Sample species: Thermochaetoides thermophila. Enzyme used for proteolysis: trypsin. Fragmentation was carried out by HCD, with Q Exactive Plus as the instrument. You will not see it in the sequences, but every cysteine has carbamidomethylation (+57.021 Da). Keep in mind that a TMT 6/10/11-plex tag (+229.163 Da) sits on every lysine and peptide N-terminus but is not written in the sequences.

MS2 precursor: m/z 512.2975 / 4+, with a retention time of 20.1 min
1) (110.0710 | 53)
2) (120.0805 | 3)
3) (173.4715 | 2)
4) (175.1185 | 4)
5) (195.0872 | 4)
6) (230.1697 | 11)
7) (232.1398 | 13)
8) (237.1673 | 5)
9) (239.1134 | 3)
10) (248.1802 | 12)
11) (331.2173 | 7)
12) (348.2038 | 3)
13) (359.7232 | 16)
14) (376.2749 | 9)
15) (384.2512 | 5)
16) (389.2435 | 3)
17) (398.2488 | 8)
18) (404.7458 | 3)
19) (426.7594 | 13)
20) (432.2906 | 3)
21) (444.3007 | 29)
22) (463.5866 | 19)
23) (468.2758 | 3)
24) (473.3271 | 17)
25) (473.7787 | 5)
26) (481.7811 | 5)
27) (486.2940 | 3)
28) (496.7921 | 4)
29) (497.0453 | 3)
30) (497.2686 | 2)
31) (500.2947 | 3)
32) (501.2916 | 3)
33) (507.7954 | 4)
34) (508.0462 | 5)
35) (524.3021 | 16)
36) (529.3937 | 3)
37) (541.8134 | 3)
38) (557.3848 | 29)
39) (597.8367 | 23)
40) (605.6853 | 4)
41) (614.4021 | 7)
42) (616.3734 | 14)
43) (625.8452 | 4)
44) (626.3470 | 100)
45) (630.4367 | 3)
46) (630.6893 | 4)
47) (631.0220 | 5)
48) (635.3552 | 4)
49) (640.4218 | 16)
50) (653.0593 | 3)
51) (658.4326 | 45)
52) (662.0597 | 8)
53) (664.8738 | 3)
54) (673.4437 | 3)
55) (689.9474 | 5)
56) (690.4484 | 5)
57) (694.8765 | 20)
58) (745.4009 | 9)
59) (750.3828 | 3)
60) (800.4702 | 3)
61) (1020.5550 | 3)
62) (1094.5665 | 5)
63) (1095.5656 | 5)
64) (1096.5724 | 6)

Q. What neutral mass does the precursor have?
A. 2045.161 Da, found by subtracting 1.00728 from the m/z and multiplying the difference by 4.

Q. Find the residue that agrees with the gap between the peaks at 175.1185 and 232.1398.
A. The observed gap, 57.0213, agrees with the residue mass of glycine (G), 57.0215.

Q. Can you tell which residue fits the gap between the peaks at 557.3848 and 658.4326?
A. The two peaks differ by 101.0478; this matches threonine (T), residue mass 101.0477.

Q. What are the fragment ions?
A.
- 175.1185: y1 +R
- 232.1398: y2 +G
- 359.7232: y4++ +KE
- 473.7787: y6++ +LD
- 524.3021: y7++ +T
- 597.8367: y8++ +F
- 626.3470: y9++ +G
- 694.8765: y10++ +H
- 463.5866: y10+++
- 745.4009: y11++ +T
- 497.2686: y11+++
- 331.2173: b1 +T
- 444.3007: b2 +L
- 557.3848: b3 +I
- 658.4326: b4 +T
- 398.2488: b5++ +H
- 426.7594: b6++ +G
- 500.2947: b7++ +F
- 664.8738: b10++ +TLD
- 605.6853: b12+++ +KE
- 640.4218: b4-H2O
- 389.2435: b5-H2O++
- 541.8134: b8-H2O++
- 529.3937: a3
- 630.4367: a4
- 507.7954: precursor-H2O++++
- 508.0462: precursor-NH3++++
- 195.0872: internal HG
- 239.1134: internal TH
- 110.0710: imm. H
- 120.0805: imm. F
- 230.1697: intact tag

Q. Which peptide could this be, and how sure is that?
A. TLITHGFTLDKEGR
Assignment confidence: 99%